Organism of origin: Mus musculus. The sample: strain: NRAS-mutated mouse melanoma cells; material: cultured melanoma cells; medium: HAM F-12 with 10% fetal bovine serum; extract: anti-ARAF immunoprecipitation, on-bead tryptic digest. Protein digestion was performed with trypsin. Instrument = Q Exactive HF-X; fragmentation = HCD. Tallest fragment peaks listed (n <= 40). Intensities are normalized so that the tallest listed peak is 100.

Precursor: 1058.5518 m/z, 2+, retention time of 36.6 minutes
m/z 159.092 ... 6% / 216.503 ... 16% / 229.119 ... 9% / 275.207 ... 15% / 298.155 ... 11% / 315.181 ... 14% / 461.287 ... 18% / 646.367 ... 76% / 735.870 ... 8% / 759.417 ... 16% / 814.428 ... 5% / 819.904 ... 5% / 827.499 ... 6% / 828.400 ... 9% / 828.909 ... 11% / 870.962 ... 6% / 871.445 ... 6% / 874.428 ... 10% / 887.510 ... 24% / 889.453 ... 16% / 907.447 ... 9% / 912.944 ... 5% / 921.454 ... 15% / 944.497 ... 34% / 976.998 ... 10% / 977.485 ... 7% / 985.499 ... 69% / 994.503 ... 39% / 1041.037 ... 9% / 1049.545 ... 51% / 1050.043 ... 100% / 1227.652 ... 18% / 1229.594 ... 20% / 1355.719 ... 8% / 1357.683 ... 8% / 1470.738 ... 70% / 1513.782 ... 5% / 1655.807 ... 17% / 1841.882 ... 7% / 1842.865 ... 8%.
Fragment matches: 275.207 y2 +KK | 461.287 y3 +W | 646.367 y5 +GQ | 889.453 y8 +GAD | 1229.594 y11 +PNE | 1357.683 y12 +K | 1513.782 y13 +R | 870.962 y15²⁺ +NI | 944.497 y16²⁺ +F | 229.119 b2 +VE | 759.417 b6 | 887.510 b7 +K | 1227.652 b10 +PNE | 1355.719 b12 +GA | 1470.738 b13 +D | 735.870 b13²⁺ | 1655.807 b15 +GQ | 828.400 b15²⁺ | 1841.882 b16 +W | 921.454 b16²⁺ | 985.499 b17²⁺ +K | 814.428 y7-H2O | 871.445 y8-H2O | 819.904 b15-NH3²⁺ | 912.944 b16-NH3²⁺ | 976.998 b17-NH3²⁺ | 1049.545 precursor-H2O²⁺ | 1050.043 precursor-NH3²⁺ | 315.181 int WK | 159.092 Imm-W
First choice: VEFNIRKPNEGADGQWKK
Confidence in the match: 0.99
Modified residues: none; Chemical formula: C94H146N28O28; Theoretical neutral mass: 2115.0861 Da; Precursor mass error: +1.4 ppm; Share of listed intensity explained: 84%; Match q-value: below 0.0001; Protein match: SERPINE1 mRNA-binding protein 1 (Serbp1, Q9CY58); Order not shown by the fragments: V1-E2, N4-I5, P8-E10, G11-A12, G14-Q15